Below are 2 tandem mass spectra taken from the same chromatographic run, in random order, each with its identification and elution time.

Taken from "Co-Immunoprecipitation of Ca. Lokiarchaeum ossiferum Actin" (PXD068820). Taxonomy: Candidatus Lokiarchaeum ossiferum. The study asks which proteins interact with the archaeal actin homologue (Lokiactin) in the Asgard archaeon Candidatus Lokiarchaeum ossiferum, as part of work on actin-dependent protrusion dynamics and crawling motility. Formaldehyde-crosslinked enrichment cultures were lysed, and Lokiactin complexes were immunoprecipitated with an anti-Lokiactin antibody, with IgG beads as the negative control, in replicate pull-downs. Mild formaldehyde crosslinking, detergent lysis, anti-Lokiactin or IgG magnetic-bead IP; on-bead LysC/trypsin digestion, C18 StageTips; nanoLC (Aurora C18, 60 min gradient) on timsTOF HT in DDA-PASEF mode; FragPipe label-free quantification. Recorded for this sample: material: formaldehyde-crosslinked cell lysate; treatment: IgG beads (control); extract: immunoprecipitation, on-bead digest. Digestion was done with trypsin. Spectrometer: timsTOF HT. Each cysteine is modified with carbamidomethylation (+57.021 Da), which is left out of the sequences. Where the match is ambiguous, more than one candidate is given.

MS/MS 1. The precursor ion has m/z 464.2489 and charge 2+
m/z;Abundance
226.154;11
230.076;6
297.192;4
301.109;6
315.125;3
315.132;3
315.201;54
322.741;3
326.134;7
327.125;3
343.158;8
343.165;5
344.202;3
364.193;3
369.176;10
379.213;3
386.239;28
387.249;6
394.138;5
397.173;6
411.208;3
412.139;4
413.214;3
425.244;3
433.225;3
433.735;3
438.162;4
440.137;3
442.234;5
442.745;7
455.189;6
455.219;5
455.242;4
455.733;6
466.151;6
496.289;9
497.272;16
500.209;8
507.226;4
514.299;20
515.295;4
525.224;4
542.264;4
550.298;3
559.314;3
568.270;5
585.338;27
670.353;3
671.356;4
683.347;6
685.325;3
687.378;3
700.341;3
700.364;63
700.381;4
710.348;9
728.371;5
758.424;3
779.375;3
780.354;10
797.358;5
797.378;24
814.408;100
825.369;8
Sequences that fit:
  LNDAQAPKA (99%)
Fragment annotation: 226.154: internal-PK; 230.076: internal-ND; 297.192: y3-18; 315.132: internal-DAQ; 315.201: y3; 326.134: b3-17; 343.158: b3; 386.239: y4; 397.173: b4-17; 411.208: b8-17^2; 455.242: precursor-18^2; 455.733: precursor-17^2; 497.272: y5-17; 514.299: y5; 525.224: b5-17; 542.264: b5; 585.338: y6; 683.347: y7-17; 700.364: y7; 710.348: b7; 797.378: y8-17; 814.408: y8
RT: 17.7 min

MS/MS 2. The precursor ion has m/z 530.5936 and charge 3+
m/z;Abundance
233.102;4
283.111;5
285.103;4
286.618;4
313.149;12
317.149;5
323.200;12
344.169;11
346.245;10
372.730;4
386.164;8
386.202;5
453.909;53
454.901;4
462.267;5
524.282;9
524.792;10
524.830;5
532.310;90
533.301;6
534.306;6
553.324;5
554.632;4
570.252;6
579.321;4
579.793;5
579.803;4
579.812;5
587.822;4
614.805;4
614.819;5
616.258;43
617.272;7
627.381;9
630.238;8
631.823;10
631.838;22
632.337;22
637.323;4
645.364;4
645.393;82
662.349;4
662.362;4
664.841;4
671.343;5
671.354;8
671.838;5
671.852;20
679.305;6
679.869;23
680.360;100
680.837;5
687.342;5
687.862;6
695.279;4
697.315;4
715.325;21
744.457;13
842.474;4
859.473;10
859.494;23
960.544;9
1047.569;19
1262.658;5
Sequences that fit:
  DDPSQSTN[+0.9840]VLGEAKK (99%)
Fragment annotation: 313.149: internal-PSQ; 323.200: y6^2; 346.245: y3; 372.730: y7^2; 386.202: internal-GEAK; 453.909: y13^3; 524.282: y10^2; 532.310: y5; 579.321: y11-18^2; 579.803: y11-17^2; 616.258: internal-PSQSTN[+0.9840]; 627.381: y6-18; 630.238: b6; 631.838: y12^2; 632.337: y12^2 iso1; 645.393: y6; 671.354: y13-18^2; 671.852: y13-17^2; 680.360: y13^2; 744.457: y7; 842.474: y8-17; 859.494: y8; 960.544: y9; 1047.569: y10; 1262.658: y12
RT: 24.6 min